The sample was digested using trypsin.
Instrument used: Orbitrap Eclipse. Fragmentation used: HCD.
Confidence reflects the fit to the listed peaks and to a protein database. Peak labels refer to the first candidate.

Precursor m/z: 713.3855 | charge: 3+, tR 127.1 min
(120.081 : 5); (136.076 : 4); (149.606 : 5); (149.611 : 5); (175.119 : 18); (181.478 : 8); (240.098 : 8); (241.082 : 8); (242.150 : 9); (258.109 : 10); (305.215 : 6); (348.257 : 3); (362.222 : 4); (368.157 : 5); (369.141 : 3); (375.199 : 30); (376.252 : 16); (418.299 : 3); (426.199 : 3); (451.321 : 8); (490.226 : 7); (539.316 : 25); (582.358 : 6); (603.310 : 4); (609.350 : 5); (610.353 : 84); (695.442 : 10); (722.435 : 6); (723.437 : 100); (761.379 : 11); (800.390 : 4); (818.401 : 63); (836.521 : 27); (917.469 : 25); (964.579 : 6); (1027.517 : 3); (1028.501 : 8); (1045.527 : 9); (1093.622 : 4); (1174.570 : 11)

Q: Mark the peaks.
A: 175.119: y1; 375.199: y3; 490.226: y4; 603.310: y5; 761.379: y7; 818.401: y8; 917.469: y9; 1045.527: y10; 1174.570: y11; 376.252: b1; 539.316: b2; 610.353: b3; 723.437: b4; 836.521: b5; 964.579: b6; 1093.622: b7; 800.390: y8-H2O; 1027.517: y10-H2O; 1028.501: y10-NH3; 348.257: a1; 582.358: a3; 695.442: a4; 240.098: internal-QE-H2O; 242.150: internal-LQ; 258.109: internal-QE; 136.076: Imm-Y; 305.215: tag ion

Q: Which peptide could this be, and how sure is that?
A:
- [TMTpro]-AYALLQEQVGGTLDAER | 0.99

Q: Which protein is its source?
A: Janus kinase and microtubule-interacting protein 1 (JAKMIP1, Q96N16, Homo sapiens), residues 501 to 517 (shared; other genes: 3).

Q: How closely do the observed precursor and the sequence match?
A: Since the calculated m/z is 713.3853, the error works out to +0.3 ppm.